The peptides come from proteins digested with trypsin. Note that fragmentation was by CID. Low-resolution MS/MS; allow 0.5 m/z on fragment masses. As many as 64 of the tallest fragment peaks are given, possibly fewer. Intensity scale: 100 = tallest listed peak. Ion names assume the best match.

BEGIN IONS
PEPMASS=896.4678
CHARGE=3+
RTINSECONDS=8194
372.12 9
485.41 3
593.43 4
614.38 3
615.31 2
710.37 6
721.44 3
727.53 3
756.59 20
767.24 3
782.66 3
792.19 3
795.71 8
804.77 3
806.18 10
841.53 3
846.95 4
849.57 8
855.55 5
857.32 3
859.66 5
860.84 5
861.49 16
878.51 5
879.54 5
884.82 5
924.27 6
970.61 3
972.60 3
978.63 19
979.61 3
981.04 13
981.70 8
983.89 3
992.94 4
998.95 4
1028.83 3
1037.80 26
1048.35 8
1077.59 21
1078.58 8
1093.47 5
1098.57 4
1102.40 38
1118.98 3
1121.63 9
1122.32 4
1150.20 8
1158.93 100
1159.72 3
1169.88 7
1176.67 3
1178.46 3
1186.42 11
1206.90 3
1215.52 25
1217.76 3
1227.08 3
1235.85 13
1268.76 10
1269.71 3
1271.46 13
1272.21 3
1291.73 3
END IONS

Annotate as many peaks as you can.
y5 = 593.43; y6 = 721.44; y7 = 849.57; y8 = 978.63; y9 = 1077.59; y10 = 1176.67; y11 = 1291.73; y14^2+ = 795.71; y15^2+ = 859.66; y16^2+ = 924.27; y17^2+ = 981.04; y18^2+ = 1037.80; y19^2+ = 1102.40; y20^2+ = 1158.93; y21^2+ = 1215.52; y22^2+ = 1272.21; b4 = 485.41; b5 = 614.38; b6 = 727.53; b7 = 841.53; b8 = 970.61; b9 = 1098.57; b11 = 1268.76; b13^2+ = 756.59; b14^2+ = 806.18; b15^2+ = 855.55; b19^2+ = 1121.63; b20^2+ = 1186.42; b21^2+ = 1235.85; b22^2+ = 1271.46; y8 M+1 = 979.61; y9 M+1 = 1078.58; b11 M+1 = 1269.71

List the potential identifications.
(+57.02)-SNILELNEQGIKDVVEQQFEVAK
Chance of being right: 0.85
Alternatives: none found

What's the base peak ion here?
The ion at m/z 1158.93 is y20^2+, corresponding to the last 20 residues (LELNEQGIKDVVEQQFEVAK), charge 2+.

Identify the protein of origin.
Fructose-bisphosphate aldolase class 1 (fda, A6QK93), residues 141 to 163.

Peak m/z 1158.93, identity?
m/z 1158.93 is labelled y20^2+, which refers to the last 20 residues (LELNEQGIKDVVEQQFEVAK), charge 2+.